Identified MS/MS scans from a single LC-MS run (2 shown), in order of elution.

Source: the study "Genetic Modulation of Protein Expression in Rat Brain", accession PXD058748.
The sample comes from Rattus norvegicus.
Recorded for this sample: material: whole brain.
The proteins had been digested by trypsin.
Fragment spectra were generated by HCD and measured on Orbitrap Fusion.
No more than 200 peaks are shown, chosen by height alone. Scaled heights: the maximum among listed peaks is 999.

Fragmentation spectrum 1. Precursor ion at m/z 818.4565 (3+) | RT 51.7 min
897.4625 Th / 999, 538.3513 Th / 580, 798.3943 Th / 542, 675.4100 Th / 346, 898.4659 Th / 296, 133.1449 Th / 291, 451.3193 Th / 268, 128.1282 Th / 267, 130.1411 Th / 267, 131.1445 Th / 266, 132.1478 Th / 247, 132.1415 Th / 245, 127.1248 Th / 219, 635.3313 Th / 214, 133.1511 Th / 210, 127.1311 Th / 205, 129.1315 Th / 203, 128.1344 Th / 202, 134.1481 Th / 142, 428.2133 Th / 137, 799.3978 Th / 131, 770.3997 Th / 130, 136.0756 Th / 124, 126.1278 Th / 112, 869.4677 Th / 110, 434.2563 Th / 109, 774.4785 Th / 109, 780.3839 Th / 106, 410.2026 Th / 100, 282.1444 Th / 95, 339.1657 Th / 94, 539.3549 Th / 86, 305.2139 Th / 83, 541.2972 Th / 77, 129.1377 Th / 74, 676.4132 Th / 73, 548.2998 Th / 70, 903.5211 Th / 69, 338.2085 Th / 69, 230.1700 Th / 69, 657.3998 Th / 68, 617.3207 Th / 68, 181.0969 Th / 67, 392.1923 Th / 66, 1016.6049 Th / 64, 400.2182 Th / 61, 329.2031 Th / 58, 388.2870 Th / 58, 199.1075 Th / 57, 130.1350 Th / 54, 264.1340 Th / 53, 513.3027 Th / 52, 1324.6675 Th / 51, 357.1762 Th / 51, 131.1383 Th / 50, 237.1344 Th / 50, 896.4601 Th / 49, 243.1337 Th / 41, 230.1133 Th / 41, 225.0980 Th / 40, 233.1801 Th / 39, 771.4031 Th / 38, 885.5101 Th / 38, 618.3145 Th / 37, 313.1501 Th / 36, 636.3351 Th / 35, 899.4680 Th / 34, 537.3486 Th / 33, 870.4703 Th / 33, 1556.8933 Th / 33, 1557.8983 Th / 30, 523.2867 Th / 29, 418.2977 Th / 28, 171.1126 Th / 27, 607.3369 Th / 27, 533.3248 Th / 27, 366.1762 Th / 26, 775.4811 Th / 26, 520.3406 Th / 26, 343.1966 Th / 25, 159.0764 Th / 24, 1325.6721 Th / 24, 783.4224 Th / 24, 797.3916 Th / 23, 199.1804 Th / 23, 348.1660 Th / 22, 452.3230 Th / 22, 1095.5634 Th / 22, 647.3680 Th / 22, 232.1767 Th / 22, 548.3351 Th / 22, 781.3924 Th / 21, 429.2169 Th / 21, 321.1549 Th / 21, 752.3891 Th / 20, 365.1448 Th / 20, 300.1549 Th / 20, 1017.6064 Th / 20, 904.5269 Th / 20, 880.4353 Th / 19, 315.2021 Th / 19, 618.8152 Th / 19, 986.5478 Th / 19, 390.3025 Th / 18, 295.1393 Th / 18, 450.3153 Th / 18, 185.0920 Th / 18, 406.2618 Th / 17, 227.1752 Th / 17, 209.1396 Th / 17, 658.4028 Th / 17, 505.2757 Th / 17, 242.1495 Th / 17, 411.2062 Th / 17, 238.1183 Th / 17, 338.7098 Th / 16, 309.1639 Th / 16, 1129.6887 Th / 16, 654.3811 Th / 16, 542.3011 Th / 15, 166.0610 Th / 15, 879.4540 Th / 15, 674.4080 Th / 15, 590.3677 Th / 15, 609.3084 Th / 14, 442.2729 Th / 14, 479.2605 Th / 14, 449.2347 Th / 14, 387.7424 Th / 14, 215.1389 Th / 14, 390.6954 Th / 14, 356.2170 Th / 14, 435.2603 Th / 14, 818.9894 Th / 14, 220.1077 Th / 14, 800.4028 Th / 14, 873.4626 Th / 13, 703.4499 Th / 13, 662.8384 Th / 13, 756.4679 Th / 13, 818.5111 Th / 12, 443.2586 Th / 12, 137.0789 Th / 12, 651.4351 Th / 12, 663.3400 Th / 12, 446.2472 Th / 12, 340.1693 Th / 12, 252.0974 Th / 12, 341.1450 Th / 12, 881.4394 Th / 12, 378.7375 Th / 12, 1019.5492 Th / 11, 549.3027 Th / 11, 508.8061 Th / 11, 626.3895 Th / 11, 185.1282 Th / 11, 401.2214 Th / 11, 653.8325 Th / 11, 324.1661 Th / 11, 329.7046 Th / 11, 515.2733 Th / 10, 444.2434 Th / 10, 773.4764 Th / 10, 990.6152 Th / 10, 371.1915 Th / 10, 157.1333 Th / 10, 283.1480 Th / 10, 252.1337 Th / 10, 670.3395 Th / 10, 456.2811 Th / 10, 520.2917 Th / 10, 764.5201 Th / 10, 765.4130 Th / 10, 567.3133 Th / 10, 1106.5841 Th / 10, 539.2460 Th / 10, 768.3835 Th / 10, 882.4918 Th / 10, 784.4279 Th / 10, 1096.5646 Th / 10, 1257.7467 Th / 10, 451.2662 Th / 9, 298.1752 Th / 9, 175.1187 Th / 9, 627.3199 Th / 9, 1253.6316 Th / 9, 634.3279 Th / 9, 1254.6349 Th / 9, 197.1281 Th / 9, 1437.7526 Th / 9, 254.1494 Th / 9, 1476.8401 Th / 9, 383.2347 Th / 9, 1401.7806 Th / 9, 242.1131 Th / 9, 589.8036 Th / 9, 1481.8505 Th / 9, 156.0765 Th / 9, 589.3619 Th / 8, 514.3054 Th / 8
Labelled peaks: 451.3193 -> y1 +K(tmtpro), 538.3513 -> y2 +S, 675.4100 -> y3 +H, 338.2085 -> y3++, 774.4785 -> y4 +V, 387.7424 -> y4++, 903.5211 -> y5 +E, 1016.6049 -> y6 +I, 508.8061 -> y6++, 1129.6887 -> y7 +I, 1257.7467 -> y9 +GA, 1556.8933 -> y12 +PTT, 434.2563 -> b1 +(tmtpro)-E, 548.2998 -> b2 +N, 635.3313 -> b3 +S, 798.3943 -> b4 +Y, 897.4625 -> b5 +V, 1095.5634 -> b7 +PT, 1253.6316 -> b9 +TG, 1324.6675 -> b10 +A, 1437.7526 -> b11 +I, 520.3406 -> y2-H2O, 657.3998 -> y3-H2O, 329.2031 -> y3-H2O++, 756.4679 -> y4-H2O, 378.7375 -> y4-H2O++, 885.5101 -> y5-H2O, 443.2586 -> y5-H2O++, 617.3207 -> b3-H2O, 780.3839 -> b4-H2O, 879.4540 -> b5-H2O, 880.4353 -> b5-NH3, 406.2618 -> a1, 607.3369 -> a3, 770.3997 -> a4, 869.4677 -> a5, 157.1333 -> int AI-CO, 159.0764 -> int TG, 171.1126 -> int PT-CO, 181.0969 -> int PT-H2O, 185.1282 -> int AI, 197.1281 -> int VP, 199.1075 -> int PT, 199.1804 -> int II-CO, 209.1396 -> int VH-CO, 215.1389 -> int IE-CO, 225.0980 -> int HS, 227.1752 -> int II, 230.1133 -> int TGA, 237.1344 -> int VH, 242.1495 -> int GAI, 243.1337 -> int IE, 282.1444 -> int PTT-H2O, 298.1752 -> int VPT, 300.1549 -> int PTT, 324.1661 -> int VHS, 343.1966 -> int TGAI, 348.1660 -> int EVH-H2O, 356.2170 -> int IIE, 357.1762 -> int PTTG, 365.1448 -> int NSY, 366.1762 -> int EVH, 428.2133 -> int PTTGA, 479.2605 -> int IEVH, 541.2972 -> int PTTGAI, 136.0756 -> Y immonium, 305.2139 -> whole tag, 126.1278 -> reporter, 127.1248 -> reporter, 127.1311 -> reporter, 128.1282 -> reporter, 128.1344 -> reporter, 129.1315 -> reporter, 129.1377 -> reporter, 130.1350 -> reporter, 130.1411 -> reporter, 131.1383 -> reporter, 131.1445 -> reporter, 132.1415 -> reporter, 132.1478 -> reporter, 133.1449 -> reporter, 133.1511 -> reporter, 134.1481 -> reporter, 137.0789 -> Y immonium isotope, 283.1480 -> int PTT-H2O isotope, 329.7046 -> y3-H2O++ isotope, 338.7098 -> y3++ isotope, 429.2169 -> int PTTGA isotope, 435.2603 -> b1 isotope, 452.3230 -> y1 isotope, 539.3549 -> y2 isotope, 542.3011 -> int PTTGAI isotope, 549.3027 -> b2 isotope, 636.3351 -> b3 isotope, 658.4028 -> y3-H2O isotope, 676.4132 -> y3 isotope, 771.4031 -> a4 isotope, 775.4811 -> y4 isotope, 781.3924 -> b4-H2O isotope, 799.3978 -> b4 isotope, 800.4028 -> b4 2nd isotope, 870.4703 -> a5 isotope, 881.4394 -> b5-NH3 isotope, 898.4659 -> b5 isotope, 899.4680 -> b5 2nd isotope, 904.5269 -> y5 isotope, 1017.6064 -> y6 isotope, 1096.5646 -> b7 isotope, 1254.6349 -> b9 isotope, 1325.6721 -> b10 isotope, 1557.8983 -> y12 isotope
Leading candidate: (tmtpro)-ENSYVPTTGAIIEVHSK(tmtpro), confident
Calculated monoisotopic mass: 2452.3459 Da | Precursor mass error: +0.7 ppm | Share of listed intensity explained: 84% | Bond coverage: 15 of 16 | Order taken from the database: P6-T7

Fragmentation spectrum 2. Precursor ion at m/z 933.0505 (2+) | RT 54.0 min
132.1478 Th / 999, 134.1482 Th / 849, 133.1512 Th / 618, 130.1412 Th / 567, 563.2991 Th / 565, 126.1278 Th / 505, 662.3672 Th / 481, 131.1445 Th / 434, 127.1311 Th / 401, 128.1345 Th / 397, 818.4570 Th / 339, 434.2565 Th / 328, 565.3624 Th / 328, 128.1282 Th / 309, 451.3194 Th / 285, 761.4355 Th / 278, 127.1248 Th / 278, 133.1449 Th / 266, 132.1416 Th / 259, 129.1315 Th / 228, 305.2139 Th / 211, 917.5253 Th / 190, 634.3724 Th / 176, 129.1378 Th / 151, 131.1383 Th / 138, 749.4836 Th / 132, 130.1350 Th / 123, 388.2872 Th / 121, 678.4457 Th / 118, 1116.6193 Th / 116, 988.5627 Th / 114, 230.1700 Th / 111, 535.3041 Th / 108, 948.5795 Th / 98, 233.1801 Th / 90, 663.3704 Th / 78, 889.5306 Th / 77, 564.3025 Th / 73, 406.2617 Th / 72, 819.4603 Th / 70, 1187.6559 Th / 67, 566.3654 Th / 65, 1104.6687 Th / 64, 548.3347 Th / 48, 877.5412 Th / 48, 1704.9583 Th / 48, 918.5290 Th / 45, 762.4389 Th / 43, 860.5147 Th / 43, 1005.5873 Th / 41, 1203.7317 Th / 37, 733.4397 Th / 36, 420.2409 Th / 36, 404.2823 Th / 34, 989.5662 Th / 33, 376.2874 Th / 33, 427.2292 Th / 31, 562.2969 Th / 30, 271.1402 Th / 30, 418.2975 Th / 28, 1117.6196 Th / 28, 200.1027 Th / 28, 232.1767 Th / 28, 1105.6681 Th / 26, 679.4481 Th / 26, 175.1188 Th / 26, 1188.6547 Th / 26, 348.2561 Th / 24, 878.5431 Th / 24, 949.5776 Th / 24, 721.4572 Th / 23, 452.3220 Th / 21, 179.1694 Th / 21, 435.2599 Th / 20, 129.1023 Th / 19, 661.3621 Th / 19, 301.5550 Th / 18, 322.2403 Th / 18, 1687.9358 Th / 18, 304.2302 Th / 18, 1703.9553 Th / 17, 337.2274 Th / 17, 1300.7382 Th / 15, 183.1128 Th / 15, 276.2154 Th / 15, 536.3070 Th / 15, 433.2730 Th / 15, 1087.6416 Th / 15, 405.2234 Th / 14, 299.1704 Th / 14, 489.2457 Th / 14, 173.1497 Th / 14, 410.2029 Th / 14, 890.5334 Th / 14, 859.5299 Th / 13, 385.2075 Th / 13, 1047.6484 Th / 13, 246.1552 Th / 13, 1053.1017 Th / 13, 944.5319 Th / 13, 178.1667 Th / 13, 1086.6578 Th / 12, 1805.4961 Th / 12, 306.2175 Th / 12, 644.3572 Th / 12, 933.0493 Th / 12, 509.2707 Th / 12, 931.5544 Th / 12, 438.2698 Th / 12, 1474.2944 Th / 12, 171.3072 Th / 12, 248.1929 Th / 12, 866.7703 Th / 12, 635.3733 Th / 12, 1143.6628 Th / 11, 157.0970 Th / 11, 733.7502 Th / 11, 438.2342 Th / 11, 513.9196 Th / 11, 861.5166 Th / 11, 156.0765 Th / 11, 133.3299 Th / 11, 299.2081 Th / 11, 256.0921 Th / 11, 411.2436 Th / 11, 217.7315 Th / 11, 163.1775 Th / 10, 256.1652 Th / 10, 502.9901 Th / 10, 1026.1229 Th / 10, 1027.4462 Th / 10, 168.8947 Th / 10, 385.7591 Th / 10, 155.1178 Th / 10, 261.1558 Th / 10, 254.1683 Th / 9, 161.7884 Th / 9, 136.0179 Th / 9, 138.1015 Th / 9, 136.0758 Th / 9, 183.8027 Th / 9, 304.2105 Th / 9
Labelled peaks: 451.3194 -> y1 +K(tmtpro), 565.3624 -> y2 +N, 678.4457 -> y3 +I, 749.4836 -> y4 +A, 877.5412 -> y5 +Q, 948.5795 -> y6 +A, 1047.6484 -> y7 +V, 1104.6687 -> y8 +G, 1203.7317 -> y9 +V, 434.2565 -> b1 +(tmtpro)-E, 563.2991 -> b2 +E, 662.3672 -> b3 +V, 761.4355 -> b4 +V, 818.4570 -> b5 +G, 917.5253 -> b6 +V, 988.5627 -> b7 +A, 1116.6193 -> b8 +Q, 1187.6559 -> b9 +A, 1300.7382 -> b10 +I, 548.3347 -> y2-NH3, 860.5147 -> y5-NH3, 1087.6416 -> y8-NH3, 644.3572 -> b3-H2O, 406.2617 -> a1, 535.3041 -> a2, 634.3724 -> a3, 733.4397 -> a4, 889.5306 -> a6, 933.0493 -> prec++, 129.1023 -> int VG-CO, 157.0970 -> int VG, 200.1027 -> int AQ, 256.1652 -> int VVG, 271.1402 -> int AQA, 299.1704 -> int VAQ, 385.2075 -> int EVVG, 427.2292 -> int QAIN, 305.2139 -> whole tag, 126.1278 -> reporter, 127.1248 -> reporter, 127.1311 -> reporter, 128.1282 -> reporter, 128.1345 -> reporter, 129.1315 -> reporter, 129.1378 -> reporter, 130.1350 -> reporter, 130.1412 -> reporter, 131.1383 -> reporter, 131.1445 -> reporter, 132.1416 -> reporter, 132.1478 -> reporter, 133.1449 -> reporter, 133.1512 -> reporter, 134.1482 -> reporter, 306.2175 -> whole tag isotope, 435.2599 -> b1 isotope, 452.3220 -> y1 isotope, 536.3070 -> a2 isotope, 564.3025 -> b2 isotope, 566.3654 -> y2 isotope, 635.3733 -> a3 isotope, 663.3704 -> b3 isotope, 679.4481 -> y3 isotope, 762.4389 -> b4 isotope, 819.4603 -> b5 isotope, 861.5166 -> y5-NH3 isotope, 878.5431 -> y5 isotope, 890.5334 -> a6 isotope, 918.5290 -> b6 isotope, 949.5776 -> y6 isotope, 989.5662 -> b7 isotope, 1105.6681 -> y8 isotope, 1117.6196 -> b8 isotope, 1188.6547 -> b9 isotope
Leading candidate: (tmtpro)-EEVVGVAQAINK(tmtpro), confident
Calculated monoisotopic mass: 1864.0915 Da | Precursor mass error: -2.7 ppm | Share of listed intensity explained: 90% | Bond coverage: 11 of 11 | Order taken from the database: none